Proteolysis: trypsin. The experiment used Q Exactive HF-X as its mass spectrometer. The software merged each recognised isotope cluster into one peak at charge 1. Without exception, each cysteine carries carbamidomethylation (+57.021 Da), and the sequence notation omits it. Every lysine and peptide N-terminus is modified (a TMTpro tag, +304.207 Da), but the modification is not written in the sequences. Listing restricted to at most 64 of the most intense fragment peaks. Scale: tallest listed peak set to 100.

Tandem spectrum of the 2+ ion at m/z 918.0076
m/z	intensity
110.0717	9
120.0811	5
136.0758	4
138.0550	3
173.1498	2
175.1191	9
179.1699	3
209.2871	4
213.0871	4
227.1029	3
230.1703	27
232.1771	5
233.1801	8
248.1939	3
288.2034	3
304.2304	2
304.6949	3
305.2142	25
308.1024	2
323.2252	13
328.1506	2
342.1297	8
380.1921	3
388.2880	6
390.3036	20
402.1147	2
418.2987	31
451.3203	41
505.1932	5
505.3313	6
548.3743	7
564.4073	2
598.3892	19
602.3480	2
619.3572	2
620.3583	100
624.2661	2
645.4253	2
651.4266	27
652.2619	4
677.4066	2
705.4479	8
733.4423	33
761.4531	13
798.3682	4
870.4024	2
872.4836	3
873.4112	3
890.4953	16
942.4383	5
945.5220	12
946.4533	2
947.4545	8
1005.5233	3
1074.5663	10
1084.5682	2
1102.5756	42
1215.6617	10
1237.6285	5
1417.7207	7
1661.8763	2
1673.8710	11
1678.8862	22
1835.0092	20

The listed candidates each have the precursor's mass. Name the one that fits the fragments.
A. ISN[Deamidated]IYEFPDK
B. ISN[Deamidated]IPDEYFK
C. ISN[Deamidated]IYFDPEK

(B)
Match counts for b and y ions: 8 for A, 15 for B and 9 for C.

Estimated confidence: 99%
What each peak is: 620.36 = b3, 1102.58 = y6, 451.32 = y1, 733.44 = b4, 418.30 = b1, 305.21 = cleaved tag, 1835.01 = precursor, 390.30 = a1, 598.39 = y2, 890.50 = y4, 761.45 = y3, 945.52 = b6, 1074.57 = b7, 1215.66 = y7, 705.45 = a4, 342.13 = internal-PDE, 1417.72 = y9, 505.33 = b2, 120.08 = imm. F, 1237.63 = b8, 505.19 = internal-PDEY, 213.09 = internal-PD, 136.08 = imm. Y, 652.26 = internal-PDEYF, 872.48 = y4-H2O, 1005.52 = y5, 1084.57 = y6-H2O, 602.35 = b3-H2O